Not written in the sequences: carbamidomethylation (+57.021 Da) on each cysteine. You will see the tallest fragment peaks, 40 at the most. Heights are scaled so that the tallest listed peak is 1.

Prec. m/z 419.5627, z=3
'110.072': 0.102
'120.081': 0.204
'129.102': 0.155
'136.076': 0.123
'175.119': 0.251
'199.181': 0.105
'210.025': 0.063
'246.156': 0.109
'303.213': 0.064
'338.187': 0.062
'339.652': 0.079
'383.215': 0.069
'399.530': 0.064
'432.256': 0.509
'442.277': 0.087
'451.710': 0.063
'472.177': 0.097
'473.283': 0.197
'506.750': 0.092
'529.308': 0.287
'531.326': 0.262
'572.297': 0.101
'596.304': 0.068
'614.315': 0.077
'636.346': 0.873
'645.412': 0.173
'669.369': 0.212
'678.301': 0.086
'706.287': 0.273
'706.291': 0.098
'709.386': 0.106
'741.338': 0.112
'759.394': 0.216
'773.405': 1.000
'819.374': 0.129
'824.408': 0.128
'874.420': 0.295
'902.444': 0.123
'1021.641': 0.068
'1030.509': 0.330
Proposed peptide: IIGAEHYNIAR (prob. 99%)
Chemical formula: C56H89N17O16; Monoisotopic mass: 1255.6673 Da; Bond coverage: 8 of 10; Source protein: ATP synthase subunit beta, mitochondrial (ATP2, P38482); Residues: 391-401; Species: Chlamydomonas reinhardtii; Precursor neutral mass: 1255.666 Da; Termini: one end was not made by the enzyme; Order not fixed by the main ion series: G3-A4, N8-I9
Fragment annotation:
773.405  y6
636.346  y5
1030.509  y9
175.119  y1
473.283  y4
136.076  immonium Y
902.444  y7
246.156  y2
199.181  a2
110.072  immonium H
572.297  y10++
506.750  y9-H2O++

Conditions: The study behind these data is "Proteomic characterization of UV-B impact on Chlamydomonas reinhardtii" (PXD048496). This one is from Chlamydomonas reinhardtii. Experimental condition: material: cells, membrane-enriched pellet; treatment: control (UV-B blocked); time: 16 h; medium: High Salt Medium. The digestion used trypsin. The instrument used was Q Exactive HF.